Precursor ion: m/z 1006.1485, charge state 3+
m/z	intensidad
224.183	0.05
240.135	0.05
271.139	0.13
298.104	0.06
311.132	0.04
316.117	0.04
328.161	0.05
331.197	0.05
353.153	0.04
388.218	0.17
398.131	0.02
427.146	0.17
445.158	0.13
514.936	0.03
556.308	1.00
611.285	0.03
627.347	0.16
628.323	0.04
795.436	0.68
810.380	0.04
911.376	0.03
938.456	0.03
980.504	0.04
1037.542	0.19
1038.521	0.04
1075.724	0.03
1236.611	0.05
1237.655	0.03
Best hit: (ac)-ADSEQKPQEQQAQAQAAQGGQPAAPAGPSK - 90%
Mods: acetylation on the N-terminus
Error: -1.5 ppm
Bonds covered: 10 of 29
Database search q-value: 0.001
Protein: proline--tRNA ligase (BJF96_g3605, A0A2J8F529)
Protein positions: 2-31
Species: Verticillium dahliae
Residues the ladder does not order: A1-S3, Q5-A16, A17-Q18, G20-Q21, P22-A23, P25-A26, P28-K30
Fragment annotation:
- int PAA, 240.14
- int AQA, 271.14
- b3-H2O, 298.10
- b3, 316.12
- int QQA, 328.16
- y3, 331.20
- y4, 388.22
- b4-H2O, 427.15
- b4, 445.16
- y6, 556.31
- y7, 627.35
- y9, 795.44
- y11, 980.50
- y12, 1037.54
- y14, 1236.61

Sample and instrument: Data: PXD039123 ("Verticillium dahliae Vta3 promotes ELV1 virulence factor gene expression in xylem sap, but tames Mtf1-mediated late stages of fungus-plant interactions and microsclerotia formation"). The analysed material came from Verticillium dahliae JR2. The digesting enzyme was trypsin. The experiment used Q Exactive HF as its mass spectrometer. Note that fragments of known charge are reported as if singly charged.